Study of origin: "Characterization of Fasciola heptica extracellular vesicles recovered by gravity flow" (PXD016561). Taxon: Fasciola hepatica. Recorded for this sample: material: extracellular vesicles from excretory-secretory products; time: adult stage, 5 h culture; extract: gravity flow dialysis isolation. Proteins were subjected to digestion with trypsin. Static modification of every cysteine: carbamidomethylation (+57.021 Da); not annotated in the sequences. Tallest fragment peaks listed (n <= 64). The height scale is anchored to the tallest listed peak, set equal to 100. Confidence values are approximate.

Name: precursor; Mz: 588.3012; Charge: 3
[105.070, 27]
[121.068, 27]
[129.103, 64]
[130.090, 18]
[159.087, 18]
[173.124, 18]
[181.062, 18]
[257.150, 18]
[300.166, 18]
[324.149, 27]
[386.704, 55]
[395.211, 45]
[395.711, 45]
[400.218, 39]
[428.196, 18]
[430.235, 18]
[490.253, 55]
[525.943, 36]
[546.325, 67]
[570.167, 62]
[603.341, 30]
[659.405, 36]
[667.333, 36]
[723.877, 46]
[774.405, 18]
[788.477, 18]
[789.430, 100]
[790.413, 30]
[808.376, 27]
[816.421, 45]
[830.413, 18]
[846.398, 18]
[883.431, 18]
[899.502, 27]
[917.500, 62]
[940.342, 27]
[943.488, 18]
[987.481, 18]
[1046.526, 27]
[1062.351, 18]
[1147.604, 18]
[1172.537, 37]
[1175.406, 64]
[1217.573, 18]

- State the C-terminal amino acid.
  K, that is, lysine.

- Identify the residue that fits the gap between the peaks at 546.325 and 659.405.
  The two peaks differ by 113.080; this matches leucine or isoleucine (L/I), residue mass 113.084.

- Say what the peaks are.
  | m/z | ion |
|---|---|
| 546.325 | y5+ |
| 659.405 | y6+ +I |
| 917.500 | y8+ +EE |
| 1046.526 | y9+ +E |
| 1147.604 | y10+ +T |
| 667.333 | y12++ +DA |
| 723.877 | y13++ +L |
| 816.421 | y15++ +GK |
| 159.087 | b3++ +MGK |
| 846.398 | b8+ |
| 1217.573 | b11+ +EEI |
| 129.103 | y1-H2O+ |
| 400.218 | y4-H2O+ |

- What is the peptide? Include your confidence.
  MGKLDATEEEIKEAAK
Conf.: 99%

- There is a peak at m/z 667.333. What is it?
  That peak, m/z 667.333, is y12++: the last 12 residues (DATEEEIKEAAK), charge 2+.

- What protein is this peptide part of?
  Multidrug resistance protein 2 (D915_007347, A0A4E0RJS6), residues 455 to 470.

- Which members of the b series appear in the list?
  b3, b8 and b11.

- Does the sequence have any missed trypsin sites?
  The missed-cleavage count is 2, with no cut after K3 and K12.